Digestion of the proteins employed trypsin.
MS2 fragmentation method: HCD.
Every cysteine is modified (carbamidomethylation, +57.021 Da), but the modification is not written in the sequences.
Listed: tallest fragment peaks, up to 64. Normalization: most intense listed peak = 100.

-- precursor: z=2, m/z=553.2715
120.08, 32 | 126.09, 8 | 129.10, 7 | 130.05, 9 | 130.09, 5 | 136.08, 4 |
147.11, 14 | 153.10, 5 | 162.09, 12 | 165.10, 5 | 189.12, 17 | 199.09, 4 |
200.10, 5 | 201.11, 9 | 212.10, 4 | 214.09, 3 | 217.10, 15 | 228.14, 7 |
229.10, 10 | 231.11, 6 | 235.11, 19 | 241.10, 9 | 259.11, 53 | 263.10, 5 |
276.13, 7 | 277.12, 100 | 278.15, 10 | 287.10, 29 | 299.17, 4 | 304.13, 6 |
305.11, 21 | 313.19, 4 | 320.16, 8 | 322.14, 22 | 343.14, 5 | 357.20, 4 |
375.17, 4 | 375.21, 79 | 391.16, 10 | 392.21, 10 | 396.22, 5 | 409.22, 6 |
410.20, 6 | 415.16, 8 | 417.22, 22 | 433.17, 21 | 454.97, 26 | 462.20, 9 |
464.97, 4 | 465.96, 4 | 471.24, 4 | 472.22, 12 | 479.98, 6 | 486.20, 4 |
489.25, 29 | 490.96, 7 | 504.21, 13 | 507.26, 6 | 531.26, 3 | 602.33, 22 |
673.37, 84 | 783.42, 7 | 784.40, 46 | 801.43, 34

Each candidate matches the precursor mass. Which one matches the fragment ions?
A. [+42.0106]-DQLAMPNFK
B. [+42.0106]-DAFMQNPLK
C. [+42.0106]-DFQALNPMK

C, peptide [+42.0106]-DFQALNPMK.

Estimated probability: 99%
Labelled peaks:
147.11	y1
278.15	y2
375.21	y3
489.25	y4
602.33	y5
673.37	y6
801.43	y7
305.11	b2
433.17	b3
504.21	b4
129.10	y1-18
130.09	y1-17
357.20	y3-18
471.24	y4-18
472.22	y4-17
784.40	y7-17
287.10	b2-18
415.16	b3-18
486.20	b4-18
130.05	a1
277.12	a2
200.10	int. QA
201.11	int. PM-28
212.10	int. NP
228.14	int. LN
229.10	int. PM
276.13	int. FQ
299.17	int. ALN
313.19	int. QAL
343.14	int. NPM
396.22	int. ALNP
120.08	imm. F